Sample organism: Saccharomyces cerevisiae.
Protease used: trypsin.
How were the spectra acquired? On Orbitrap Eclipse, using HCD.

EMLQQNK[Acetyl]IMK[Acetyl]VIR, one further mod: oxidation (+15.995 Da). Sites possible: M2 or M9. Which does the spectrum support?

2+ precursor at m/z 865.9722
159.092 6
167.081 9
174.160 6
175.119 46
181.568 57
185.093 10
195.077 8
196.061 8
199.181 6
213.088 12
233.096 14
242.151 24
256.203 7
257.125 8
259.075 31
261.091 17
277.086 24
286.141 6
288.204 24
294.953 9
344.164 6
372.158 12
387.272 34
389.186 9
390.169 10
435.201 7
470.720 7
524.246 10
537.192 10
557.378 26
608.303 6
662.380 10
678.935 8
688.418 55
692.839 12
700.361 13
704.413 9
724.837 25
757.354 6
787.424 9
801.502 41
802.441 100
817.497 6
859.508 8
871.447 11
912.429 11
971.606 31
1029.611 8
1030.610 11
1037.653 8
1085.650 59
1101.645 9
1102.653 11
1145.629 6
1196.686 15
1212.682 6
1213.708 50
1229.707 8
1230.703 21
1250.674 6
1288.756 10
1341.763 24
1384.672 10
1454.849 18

The modification is located at M2, i.e. EM[Oxidation]LQQNK[Acetyl]IMK[Acetyl]VIR. The assignment to M2 agrees with y(5) at 688.418, y(8) at 1085.650 and y(9) at 1213.708, while the assignment to M9 does not.

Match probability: 0.90
Ions assigned: y(8) at 1085.650, y(5) at 688.418, y(9) at 1213.708, y(1) at 175.119, y(6) at 801.502, y(3) at 387.272, y(7) at 971.606, b(2)-H2O at 259.075, y(4) at 557.378, int(LQ) at 242.151, b(2) at 277.086, y(2) at 288.204, y(10) at 1341.763, y(11) at 1454.849, y(9)-NH3 at 1196.686, b(3)-H2O at 372.158, b(2)-CH4SO at 213.088, b(7)-H2O at 912.429, b(3) at 390.169, int(M[Oxidation]LQ) at 389.186, int(QQ) at 257.125